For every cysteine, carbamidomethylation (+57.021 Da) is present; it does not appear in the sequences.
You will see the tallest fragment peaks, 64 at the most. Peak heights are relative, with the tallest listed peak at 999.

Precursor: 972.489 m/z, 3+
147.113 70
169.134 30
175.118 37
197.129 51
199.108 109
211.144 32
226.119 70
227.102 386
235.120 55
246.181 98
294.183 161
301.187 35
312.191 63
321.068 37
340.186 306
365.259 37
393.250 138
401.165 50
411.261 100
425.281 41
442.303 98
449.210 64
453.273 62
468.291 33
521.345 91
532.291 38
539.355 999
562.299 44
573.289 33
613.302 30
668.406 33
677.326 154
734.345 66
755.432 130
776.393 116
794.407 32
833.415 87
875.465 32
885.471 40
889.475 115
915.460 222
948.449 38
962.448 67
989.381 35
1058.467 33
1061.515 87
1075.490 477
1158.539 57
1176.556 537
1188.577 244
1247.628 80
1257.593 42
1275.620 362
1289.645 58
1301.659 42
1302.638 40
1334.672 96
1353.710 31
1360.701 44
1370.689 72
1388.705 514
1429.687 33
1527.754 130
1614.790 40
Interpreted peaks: 539.355 is y5 | 1176.556 is b11 | 1388.705 is b13 | 1075.490 is y9 | 227.102 is PE internal | 1275.620 is b12 | 340.186 is LPE internal | 1188.577 is y10 | 915.460 is y8 | 294.183 is PPV internal | 677.326 is PHVDID internal | 393.250 is PPVV internal | 755.432 is y7 | 1527.754 is y13 | 199.108 is PE-28 internal | 246.181 is y2 | 442.303 is y4 | 833.415 is b8 | 1247.628 is a12 | 1370.689 is b13-18 | 147.113 is y1 | 734.345 is b7 | 453.273 is LPEI internal | 1158.539 is b11-18 | 235.120 is PH internal | 197.129 is VP internal | 401.165 is b4 | 1360.701 is a13 | 562.299 is PHVDI internal | 1301.659 is y11 | 425.281 is y4-17 | 1614.790 is b15 | 948.449 is b9 | 321.068 is CC internal | 1058.467 is y9-17 | 211.144 is LP internal | 613.302 is PEIIC internal | 169.134 is VP-28 internal
Putative peptide: VN(+0.98)GEVPHVDIDVLPEIICCSEPPVVK
Posterior probability: 0.95
Matched intensity: 81%; Backbone bonds with an ion: 16 of 25; Taxon: Cricetulus griseus; Stretches of unproven order: V1-E4, V5-H7, I10-D11, P14-E15, S20-E21, P23-V24

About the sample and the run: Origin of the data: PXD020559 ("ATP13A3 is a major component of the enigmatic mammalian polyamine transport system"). Sample source (organism): Cricetulus griseus. Enzymatic digestion was performed using trypsin. The measurements were made on Q Exactive HF. Fragments with a clear isotope pattern were recalculated as singly charged ions.